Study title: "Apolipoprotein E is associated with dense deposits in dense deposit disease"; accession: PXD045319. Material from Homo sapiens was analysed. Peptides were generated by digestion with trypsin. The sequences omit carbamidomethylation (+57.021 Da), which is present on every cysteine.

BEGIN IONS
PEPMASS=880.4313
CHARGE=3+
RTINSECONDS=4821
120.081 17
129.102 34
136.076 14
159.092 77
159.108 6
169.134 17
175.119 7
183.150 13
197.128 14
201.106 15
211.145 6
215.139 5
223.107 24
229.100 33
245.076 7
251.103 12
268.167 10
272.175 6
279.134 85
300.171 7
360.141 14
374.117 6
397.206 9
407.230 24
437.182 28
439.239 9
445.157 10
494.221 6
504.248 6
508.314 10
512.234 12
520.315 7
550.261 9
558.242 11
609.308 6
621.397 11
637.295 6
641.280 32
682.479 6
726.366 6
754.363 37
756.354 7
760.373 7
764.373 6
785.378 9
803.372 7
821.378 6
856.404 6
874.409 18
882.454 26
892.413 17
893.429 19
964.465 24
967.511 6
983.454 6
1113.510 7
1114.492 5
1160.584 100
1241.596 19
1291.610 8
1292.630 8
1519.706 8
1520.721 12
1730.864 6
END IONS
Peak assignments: 279.134 y2 +PY, 407.230 y3 +K, 520.315 y4 +I, 764.373 y6 +DE, 893.429 y7 +E, 964.465 y8 +A, 1160.584 y10 +PV, 1291.610 y11 +M, 1519.706 y13 +PM, 760.373 y13 2+, 251.103 b2 +SY, 437.182 b3 +W, 550.261 b4 +L, 637.295 b5 +S, 821.378 b7-H2O, 892.413 b8-H2O, 223.107 a2, 169.134 internal PV-CO, 183.150 internal PL-CO, 197.128 internal PV, 201.106 internal PM-CO, 211.145 internal PL, 229.100 internal PM, 245.076 internal ED, 268.167 internal PVA, 272.175 internal WL-CO, 300.171 internal WL, 360.141 internal PMM, 374.117 internal EDE, 397.206 internal PVAE, 439.239 internal PLPM, 445.157 internal AEDE, 512.234 internal PVAED, 641.280 internal PVAEDE, 136.076 Y immonium, 159.092 W immonium, 1520.721 y13 iso1
Candidate sequences:
1. SYWLSTTAPLPMMPVAEDEIKPY, 99%
Chemical formula: C122H183N25O36S2 | Calculated mass: 2638.2699 Da | Intensity explained: 71% | Protein match: Collagen alpha-2(IV) chain (COL4A2, P08572) | Position in protein: 1564-1586 | Taxon: Homo sapiens | Precursor neutral mass: 2638.272 Da | Order not shown by the fragments: S1-Y2, T6-L10, P11-M12, P14-V15, D18-E19, P22-Y23